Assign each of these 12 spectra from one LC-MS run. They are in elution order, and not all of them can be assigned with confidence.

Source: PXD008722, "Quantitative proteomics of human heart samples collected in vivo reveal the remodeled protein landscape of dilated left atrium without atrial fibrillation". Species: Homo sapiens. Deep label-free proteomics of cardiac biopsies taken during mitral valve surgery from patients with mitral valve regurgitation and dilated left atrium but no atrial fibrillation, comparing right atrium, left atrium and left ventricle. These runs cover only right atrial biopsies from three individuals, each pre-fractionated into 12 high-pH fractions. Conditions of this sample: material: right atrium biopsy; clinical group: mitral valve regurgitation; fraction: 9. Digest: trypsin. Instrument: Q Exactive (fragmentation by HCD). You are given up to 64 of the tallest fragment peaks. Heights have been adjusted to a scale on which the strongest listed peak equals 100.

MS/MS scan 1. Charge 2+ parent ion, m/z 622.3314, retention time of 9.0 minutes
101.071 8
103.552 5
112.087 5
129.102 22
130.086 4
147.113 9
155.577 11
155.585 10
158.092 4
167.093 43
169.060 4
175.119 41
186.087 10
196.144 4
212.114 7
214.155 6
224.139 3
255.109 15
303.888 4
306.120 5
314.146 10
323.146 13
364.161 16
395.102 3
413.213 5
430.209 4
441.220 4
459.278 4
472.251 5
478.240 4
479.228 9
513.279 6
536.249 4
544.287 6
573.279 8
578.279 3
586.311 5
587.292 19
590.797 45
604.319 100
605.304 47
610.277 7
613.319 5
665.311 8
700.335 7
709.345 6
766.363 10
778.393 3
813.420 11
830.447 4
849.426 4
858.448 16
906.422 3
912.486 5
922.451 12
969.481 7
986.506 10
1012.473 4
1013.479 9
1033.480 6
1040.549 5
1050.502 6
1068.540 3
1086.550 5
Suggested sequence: GQQVIEEQRR selected as M+1, probability 99%
PTMs: none
Formula: C50H87N19O18
Share of listed intensity explained: 19%
Cleavages seen: 5 of 9
Matched peaks: 101.071: immonium Q, 112.087: immonium R-NH3, 158.092: a2, 169.060: b2-NH3, 175.119: y1, 186.087: b2, 314.146: b3, 413.213: b4, 459.278: y3, 613.319: parent-NH3^2, 700.335: y5-NH3, 813.420: y6-NH3, 830.447: y6, 912.486: y7-NH3, 1040.549: y8-NH3, 1068.540: b9

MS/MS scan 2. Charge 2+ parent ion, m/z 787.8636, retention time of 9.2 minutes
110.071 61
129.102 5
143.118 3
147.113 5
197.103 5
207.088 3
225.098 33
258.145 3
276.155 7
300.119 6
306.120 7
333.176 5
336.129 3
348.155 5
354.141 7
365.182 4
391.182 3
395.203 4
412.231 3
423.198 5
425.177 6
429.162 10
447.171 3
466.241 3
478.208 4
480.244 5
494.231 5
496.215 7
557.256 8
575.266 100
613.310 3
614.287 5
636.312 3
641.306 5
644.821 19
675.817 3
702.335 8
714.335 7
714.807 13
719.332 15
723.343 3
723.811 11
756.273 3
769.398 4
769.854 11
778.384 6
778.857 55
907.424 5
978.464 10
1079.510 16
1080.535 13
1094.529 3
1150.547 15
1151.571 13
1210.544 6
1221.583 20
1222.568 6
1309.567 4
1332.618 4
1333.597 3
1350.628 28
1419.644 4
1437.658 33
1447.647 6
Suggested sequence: HSEAATAQREEW[+31.9898]K, probability 90%
PTMs: dioxidation on W12
Formula: C65H99N21O25
Share of listed intensity explained: 55%
Cleavages seen: 9 of 12
Matched peaks: 110.071: immonium H, 129.102: y1-H2O, 147.113: y1, 197.103: a2, 207.088: b2-H2O, 225.098: b2, 336.129: b3-H2O, 348.155: y2-NH3, 354.141: b3, 365.182: y2, 425.177: b4, 478.208: b5-H2O, 496.215: b5, 675.817: y11^2, 714.807: b12^2, 719.332: y12^2, 778.857: parent-H2O^2, 907.424: y6, 978.464: y7, 1079.510: y8, 1150.547: y9, 1210.544: b11, 1221.583: y10, 1332.618: y11-H2O, 1333.597: y11-NH3, 1350.628: y11, 1419.644: y12-H2O, 1437.658: y12

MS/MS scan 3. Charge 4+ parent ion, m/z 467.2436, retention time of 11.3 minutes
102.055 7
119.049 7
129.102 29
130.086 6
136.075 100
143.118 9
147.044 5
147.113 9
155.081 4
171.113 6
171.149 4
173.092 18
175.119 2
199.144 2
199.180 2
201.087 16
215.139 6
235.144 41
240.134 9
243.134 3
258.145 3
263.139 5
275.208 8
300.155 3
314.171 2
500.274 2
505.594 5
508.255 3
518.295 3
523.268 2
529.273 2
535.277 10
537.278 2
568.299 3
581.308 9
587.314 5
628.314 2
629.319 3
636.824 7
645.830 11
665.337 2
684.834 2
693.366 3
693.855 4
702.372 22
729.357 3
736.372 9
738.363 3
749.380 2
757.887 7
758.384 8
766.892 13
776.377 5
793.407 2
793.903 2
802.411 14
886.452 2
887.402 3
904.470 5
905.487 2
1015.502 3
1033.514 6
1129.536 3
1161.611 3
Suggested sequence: no reliable match

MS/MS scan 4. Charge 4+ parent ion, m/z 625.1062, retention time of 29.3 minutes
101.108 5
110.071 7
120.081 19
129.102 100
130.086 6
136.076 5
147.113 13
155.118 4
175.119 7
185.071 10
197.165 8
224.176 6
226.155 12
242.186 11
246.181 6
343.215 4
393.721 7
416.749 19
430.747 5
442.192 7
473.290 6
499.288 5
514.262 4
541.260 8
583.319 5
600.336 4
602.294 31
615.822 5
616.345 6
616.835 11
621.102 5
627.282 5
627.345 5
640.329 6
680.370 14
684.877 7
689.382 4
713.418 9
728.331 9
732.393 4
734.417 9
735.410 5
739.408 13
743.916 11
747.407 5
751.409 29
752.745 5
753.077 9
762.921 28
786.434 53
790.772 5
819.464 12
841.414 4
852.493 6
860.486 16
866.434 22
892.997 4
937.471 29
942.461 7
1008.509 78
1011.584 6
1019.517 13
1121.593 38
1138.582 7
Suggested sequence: no confident match

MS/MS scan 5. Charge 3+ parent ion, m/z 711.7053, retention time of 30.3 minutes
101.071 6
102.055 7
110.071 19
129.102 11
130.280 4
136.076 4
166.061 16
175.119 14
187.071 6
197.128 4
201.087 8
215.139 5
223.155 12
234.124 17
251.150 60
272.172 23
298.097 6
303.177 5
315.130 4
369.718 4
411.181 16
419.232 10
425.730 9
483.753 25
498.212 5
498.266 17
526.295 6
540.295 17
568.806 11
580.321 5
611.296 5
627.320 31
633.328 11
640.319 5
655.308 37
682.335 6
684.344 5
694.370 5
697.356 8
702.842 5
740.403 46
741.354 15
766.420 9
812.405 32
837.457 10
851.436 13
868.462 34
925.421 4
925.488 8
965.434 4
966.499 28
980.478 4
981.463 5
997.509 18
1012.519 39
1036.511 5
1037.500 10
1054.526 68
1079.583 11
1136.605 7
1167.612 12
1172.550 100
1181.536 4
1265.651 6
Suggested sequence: KKHADSVAELGEQID[-18.0106]NLQR, probability 85%
PTMs: dehydration on D15
Formula: C90H149N29O31
Share of listed intensity explained: 52%
Cleavages seen: 12 of 18
Matched peaks: 101.071: immonium Q, 102.055: immonium E, 110.071: immonium H, 129.102: b2^2, 175.119: y1, 187.071: AD internal, 201.087: AE internal, 303.177: y2, 315.130: GEQ internal, 419.232: b8^2, 425.730: y7-H2O^2, 483.753: b9^2, 540.295: b10^2, 568.806: b11^2, 580.321: b5, 627.320: y5, 633.328: b12^2, 640.319: y11-NH3^2, 684.344: y12^2, 697.356: b13^2, 740.403: y6, 766.420: b7, 837.457: b8, 851.436: y7-NH3, 868.462: y7, 966.499: b9, 980.478: y8-NH3, 997.509: y8, 1036.511: y9-H2O, 1037.500: y9-NH3, 1054.526: y9, 1079.583: b10, 1136.605: b11, 1167.612: y10, 1265.651: b12

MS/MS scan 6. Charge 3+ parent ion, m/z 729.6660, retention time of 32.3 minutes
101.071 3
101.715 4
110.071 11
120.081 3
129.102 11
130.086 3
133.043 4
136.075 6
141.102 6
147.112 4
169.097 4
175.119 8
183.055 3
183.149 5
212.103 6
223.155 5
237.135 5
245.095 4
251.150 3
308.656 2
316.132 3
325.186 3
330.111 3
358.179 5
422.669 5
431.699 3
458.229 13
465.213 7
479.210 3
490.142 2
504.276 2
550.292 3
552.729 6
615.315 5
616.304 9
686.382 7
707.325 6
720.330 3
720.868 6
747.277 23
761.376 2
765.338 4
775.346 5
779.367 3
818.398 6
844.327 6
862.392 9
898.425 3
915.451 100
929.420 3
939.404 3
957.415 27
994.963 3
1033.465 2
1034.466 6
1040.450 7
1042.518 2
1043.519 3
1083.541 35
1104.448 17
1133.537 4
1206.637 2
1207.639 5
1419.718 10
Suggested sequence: C[+39.9949]SVC[+57.0215]KEPIM[+15.9949]PAPGQEETVR, probability 70%
Matched peaks: 101.071: immonium Q, 133.043: immonium C(cam), 141.102: PA-CO internal, 169.097: PA internal, 175.119: y1, 245.095: M[+15.9949]P internal, 316.132: M[+15.9949]PA internal, 330.111: b3, 358.179: PIM[+15.9949] internal, 422.669: b7^2, 458.229: y8^2, 479.210: b8^2, 490.142: b4, 504.276: y4, 552.729: b9^2, 747.277: b6, 761.376: y6, 818.398: y7, 844.327: b7, 898.425: y8-NH3, 915.451: y8, 929.420: a8, 939.404: b8-H2O, 957.415: b8, 1040.450: b9-CH4SO, 1083.541: y10, 1104.448: b9

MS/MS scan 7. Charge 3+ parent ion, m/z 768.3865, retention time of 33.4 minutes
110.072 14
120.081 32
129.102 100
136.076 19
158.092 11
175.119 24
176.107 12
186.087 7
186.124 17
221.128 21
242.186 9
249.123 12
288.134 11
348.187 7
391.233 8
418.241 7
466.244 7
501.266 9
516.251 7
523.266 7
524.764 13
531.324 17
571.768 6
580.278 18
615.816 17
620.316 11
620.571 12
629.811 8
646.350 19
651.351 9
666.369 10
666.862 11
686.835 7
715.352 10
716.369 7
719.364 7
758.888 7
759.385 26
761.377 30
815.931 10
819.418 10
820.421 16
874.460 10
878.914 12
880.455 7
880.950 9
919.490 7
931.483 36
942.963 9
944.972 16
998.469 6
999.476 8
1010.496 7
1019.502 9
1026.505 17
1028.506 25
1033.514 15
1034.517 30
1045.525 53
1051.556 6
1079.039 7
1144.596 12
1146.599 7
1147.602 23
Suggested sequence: FTGIKHEW[+31.9898]QVNGLDDIKDR, probability 85%
PTMs: dioxidation on W8
Formula: C101H155N29O33
Share of listed intensity explained: 48%
Cleavages seen: 14 of 18
Matched peaks: 110.072: immonium H, 120.081: immonium F, 158.092: y1-NH3, 175.119: y1, 221.128: a2, 242.186: IK internal, 249.123: b2, 288.134: b3-H2O, 418.241: y3, 466.244: y8^2, 516.251: b8^2, 523.266: y9^2, 531.324: y4, 571.768: b9-NH3^2, 580.278: b9^2, 629.811: b10^2, 646.350: y5, 666.369: b6-H2O, 686.835: b11^2, 715.352: b12^2, 719.364: y18^3, 761.377: y6, 874.460: y7, 878.914: y14^2, 931.483: y8, 942.963: y15^2, 1019.502: y17-NH3^2, 1028.506: y9-NH3, 1045.525: y9, 1144.596: y10

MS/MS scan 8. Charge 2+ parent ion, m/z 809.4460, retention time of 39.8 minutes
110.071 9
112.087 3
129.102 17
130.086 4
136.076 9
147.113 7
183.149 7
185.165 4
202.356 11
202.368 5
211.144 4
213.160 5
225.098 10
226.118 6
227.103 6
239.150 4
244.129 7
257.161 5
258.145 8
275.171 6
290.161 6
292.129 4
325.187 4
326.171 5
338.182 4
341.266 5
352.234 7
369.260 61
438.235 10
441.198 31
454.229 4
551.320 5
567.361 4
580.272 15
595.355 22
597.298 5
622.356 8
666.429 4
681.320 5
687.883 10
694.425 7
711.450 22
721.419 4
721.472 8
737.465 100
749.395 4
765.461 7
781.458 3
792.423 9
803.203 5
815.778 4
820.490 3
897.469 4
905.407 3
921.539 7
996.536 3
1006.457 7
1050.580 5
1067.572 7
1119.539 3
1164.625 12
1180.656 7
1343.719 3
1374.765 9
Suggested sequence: KDPLNETVVALYQK, probability 99%
PTMs: none
Formula: C73H120N18O23
Share of listed intensity explained: 30%
Cleavages seen: 11 of 13
Matched peaks: 129.102: y1-H2O, 130.086: y1-NH3, 136.076: immonium Y, 147.113: y1, 226.118: b2-H2O, 227.103: b2-NH3, 244.129: b2, 257.161: y2-H2O, 258.145: y2-NH3, 275.171: y2, 325.187: PLN internal, 326.171: DPL internal, 438.235: y3, 454.229: PLNE internal, 551.320: y4, 622.356: y5, 687.883: y12^2, 721.419: y6, 820.490: y7, 897.469: b8, 921.539: y8, 996.536: b9, 1050.580: y9, 1067.572: b10, 1164.625: y10, 1180.656: b11, 1343.719: b12, 1374.765: y12

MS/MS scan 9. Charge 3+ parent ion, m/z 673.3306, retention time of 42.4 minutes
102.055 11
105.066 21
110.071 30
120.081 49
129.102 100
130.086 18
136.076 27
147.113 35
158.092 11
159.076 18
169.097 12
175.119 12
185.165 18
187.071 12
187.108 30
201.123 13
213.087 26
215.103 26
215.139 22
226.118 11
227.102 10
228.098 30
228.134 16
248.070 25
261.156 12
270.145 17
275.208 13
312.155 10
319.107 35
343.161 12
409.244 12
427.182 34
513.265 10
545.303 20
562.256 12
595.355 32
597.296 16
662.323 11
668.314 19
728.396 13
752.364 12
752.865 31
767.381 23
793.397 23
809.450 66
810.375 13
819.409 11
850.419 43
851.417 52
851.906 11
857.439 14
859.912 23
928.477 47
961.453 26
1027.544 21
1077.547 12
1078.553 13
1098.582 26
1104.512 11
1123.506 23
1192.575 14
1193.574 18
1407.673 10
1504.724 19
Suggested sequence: [+27.9949]-LQFHNVKPEC[+57.0215]LEAYNK, probability 40%
Matched peaks: 102.055: immonium E, 110.071: immonium H, 120.081: immonium F, 129.102: y1-H2O, 130.086: y1-NH3, 136.076: immonium Y, 147.113: y1, 261.156: y2, 270.145: b2, 562.256: y9^2, 668.314: b5, 767.381: b6, 1123.506: y9

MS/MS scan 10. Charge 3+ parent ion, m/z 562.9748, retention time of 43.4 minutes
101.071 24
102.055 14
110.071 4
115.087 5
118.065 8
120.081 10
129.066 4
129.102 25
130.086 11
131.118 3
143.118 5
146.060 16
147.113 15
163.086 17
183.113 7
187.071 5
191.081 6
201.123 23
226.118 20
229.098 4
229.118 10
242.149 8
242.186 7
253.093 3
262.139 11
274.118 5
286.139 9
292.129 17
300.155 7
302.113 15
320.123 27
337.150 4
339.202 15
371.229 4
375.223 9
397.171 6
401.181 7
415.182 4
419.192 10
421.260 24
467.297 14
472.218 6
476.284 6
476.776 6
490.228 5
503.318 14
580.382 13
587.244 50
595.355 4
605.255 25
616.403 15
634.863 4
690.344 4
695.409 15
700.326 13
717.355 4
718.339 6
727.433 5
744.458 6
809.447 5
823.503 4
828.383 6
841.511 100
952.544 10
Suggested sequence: W[+3.9949]EVADLQPQLKIDK, probability 50%; EW[+3.9949]VADLQPQLKIDK, probability 35%
The order of two neighbouring residues is in doubt.
Matched peaks (top candidate): 101.071: immonium Q, 102.055: immonium E, 129.102: y1-H2O, 130.086: y1-NH3, 147.113: y1, 163.086: a1, 187.071: AD internal, 201.123: EV-CO internal, 226.118: QP internal, 229.118: EV internal, 242.149: LQ internal, 242.186: LK internal, 262.139: y2, 286.139: VAD internal, 292.129: a2, 300.155: EVA internal, 302.113: b2-H2O, 320.123: b2, 339.202: LQP internal, 375.223: y3, 401.181: b3-H2O, 415.182: EVAD internal, 419.192: b3, 421.260: y7^2, 467.297: PQLK internal, 472.218: b4-H2O, 476.284: y8-H2O^2, 476.776: y8-NH3^2, 490.228: b4, 503.318: y4, 580.382: PQLKI internal, 587.244: b5-H2O, 605.255: b5, 616.403: y5, 634.863: y11^2, 690.344: a6, 695.409: PQLKID internal, 700.326: b6-H2O, 718.339: b6, 727.433: y6-NH3, 744.458: y6, 823.503: y7-H2O, 828.383: b7-H2O, 841.511: y7, 952.544: y8-NH3

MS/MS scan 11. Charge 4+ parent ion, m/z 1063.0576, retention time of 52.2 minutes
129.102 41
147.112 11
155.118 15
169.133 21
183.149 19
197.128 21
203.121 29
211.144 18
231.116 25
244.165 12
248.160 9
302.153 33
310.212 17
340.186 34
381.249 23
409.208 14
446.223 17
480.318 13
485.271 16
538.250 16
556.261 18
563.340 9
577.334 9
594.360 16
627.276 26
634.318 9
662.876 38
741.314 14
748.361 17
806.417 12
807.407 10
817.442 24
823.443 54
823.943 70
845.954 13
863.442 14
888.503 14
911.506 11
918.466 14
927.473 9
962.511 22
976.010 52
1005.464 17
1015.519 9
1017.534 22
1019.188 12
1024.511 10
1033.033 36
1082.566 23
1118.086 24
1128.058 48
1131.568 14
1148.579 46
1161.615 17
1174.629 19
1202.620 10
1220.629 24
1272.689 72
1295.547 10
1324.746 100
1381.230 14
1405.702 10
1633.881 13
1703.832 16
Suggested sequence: VMAVNKYGVGEPLESEPVLAVNPYGPPDPPKNPEVTTITK selected as M+2, probability 99%
PTMs: none
Formula: C192H304N46O60S
Share of listed intensity explained: 64%
Cleavages seen: 19 of 39
Matched peaks: 129.102: y1-H2O, 147.112: y1, 169.133: PV-CO internal, 183.149: PL-CO internal, 197.128: PV internal, 203.121: a2, 211.144: PL internal, 231.116: b2, 248.160: y2, 302.153: b3, 310.212: PVL internal, 340.186: EPL internal, 381.249: PVLA internal, 480.318: PVLAV internal, 556.261: PLESE internal, 563.340: y5, 594.360: PVLAVN internal, 627.276: PYGPPD internal, 662.876: y12^2, 806.417: b7, 817.442: y15^2, 845.954: y16^2, 863.442: b8, 888.503: y8, 962.511: b9, 976.010: y18^2, 1024.511: y19-NH3^2, 1033.033: y19^2, 1082.566: y20^2, 1118.086: y21^2, 1148.579: b11, 1174.629: y22^2, 1272.689: y24^2, 1324.746: y12, 1633.881: y15, 1703.832: b16

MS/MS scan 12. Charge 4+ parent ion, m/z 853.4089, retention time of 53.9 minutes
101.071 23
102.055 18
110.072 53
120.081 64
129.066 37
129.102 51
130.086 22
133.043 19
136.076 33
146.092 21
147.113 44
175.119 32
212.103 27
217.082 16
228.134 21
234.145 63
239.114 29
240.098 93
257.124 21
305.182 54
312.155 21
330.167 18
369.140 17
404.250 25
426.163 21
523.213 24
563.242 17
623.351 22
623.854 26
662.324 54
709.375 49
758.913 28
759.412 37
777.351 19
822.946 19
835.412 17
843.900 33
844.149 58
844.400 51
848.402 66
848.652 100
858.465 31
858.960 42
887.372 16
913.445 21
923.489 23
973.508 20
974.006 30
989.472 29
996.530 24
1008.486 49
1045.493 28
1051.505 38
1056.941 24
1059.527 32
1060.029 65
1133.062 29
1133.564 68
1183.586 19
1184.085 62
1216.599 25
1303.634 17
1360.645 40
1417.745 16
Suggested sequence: QQEGPMFSHTFGDTEAQVGDALRLEC[+57.0215]VVASK selected as M+3, probability 90%
PTMs: carbamidomethylation on C26
Formula: C145H227N41O50S2
Share of listed intensity explained: 68%
Cleavages seen: 14 of 30
Matched peaks: 101.071: a1, 102.055: immonium E, 110.072: immonium H, 120.081: immonium F, 129.102: y1-H2O, 130.086: y1-NH3, 133.043: immonium C(cam), 147.113: y1, 217.082: DT internal, 228.134: QV internal, 234.145: y2, 239.114: b2-H2O, 240.098: b2-NH3, 257.124: b2, 305.182: y3, 369.140: b3-NH3, 404.250: y4, 426.163: b4-NH3, 523.213: b5-NH3, 563.242: b10-H2O^2, 623.351: y11^2, 623.854: y11^2 13C, 709.375: y13^2, 758.913: y14^2, 759.412: y14^2 13C, 822.946: y15^2, 848.402: parent-NH3^4, 848.652: parent-NH3^4 13C, 858.465: y16^2, 858.960: y16^2 13C, 887.372: b8-H2O, 973.508: y18^2, 974.006: y18^2 13C, 1059.527: y20^2, 1060.029: y20^2 13C, 1133.062: y21^2, 1133.564: y21^2 13C, 1183.586: y22^2, 1184.085: y22^2 13C, 1360.645: y25-NH3^2, 1417.745: y13